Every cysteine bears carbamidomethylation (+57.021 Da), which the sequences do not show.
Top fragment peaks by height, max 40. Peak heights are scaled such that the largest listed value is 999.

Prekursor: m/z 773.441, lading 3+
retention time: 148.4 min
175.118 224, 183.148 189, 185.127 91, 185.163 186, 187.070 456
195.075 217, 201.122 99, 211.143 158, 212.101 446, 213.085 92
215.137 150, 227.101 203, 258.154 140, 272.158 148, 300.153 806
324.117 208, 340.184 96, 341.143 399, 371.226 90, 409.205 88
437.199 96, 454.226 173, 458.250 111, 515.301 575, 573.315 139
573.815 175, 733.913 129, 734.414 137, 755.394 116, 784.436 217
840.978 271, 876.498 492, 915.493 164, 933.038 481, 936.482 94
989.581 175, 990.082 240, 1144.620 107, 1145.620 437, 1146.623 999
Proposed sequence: NPEILAITPILLDALTDPSRR - 99%
Formula: C103H176N28O32
Share of listed intensity explained: 73%
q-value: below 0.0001
Source protein: GCN1 activator of EIF2AK4 (GCN1, A0A671VTA2)
Protein positions: 1559-1579
Assignments:
| m/z | ion |
|---|---|
| 300.15 | LDA internal |
| 515.30 | y4 |
| 876.50 | y16(2+) |
| 933.04 | y17(2+) |
| 187.07 | DA internal |
| 212.10 | b2 |
| 341.14 | b3 |
| 840.98 | y15(2+) |
| 990.08 | y18(2+) 13C |
| 175.12 | y1 |
| 195.08 | b2-17 |
| 784.44 | y14(2+) |
| 324.12 | b3-17 |
| 227.10 | PE internal |
| 183.15 | PI-28 internal |
| 989.58 | y18(2+) |
| 454.23 | b4 |
| 915.49 | y8 |
| 211.14 | PI internal |
| 215.14 | IT internal |
| 258.15 | y4(2+) |
| 734.41 | y13(2+) 13C |
| 733.91 | y13(2+) |
| 458.25 | y8(2+) |
| 437.20 | b4-17 |
| 340.18 | PEI internal |
| 213.09 | DP internal |
| 185.13 | LA internal |

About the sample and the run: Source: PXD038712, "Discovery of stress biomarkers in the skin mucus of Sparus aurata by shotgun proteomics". Species of origin: Sparus aurata. The protease used was trypsin. Note that the instrument was Q Exactive.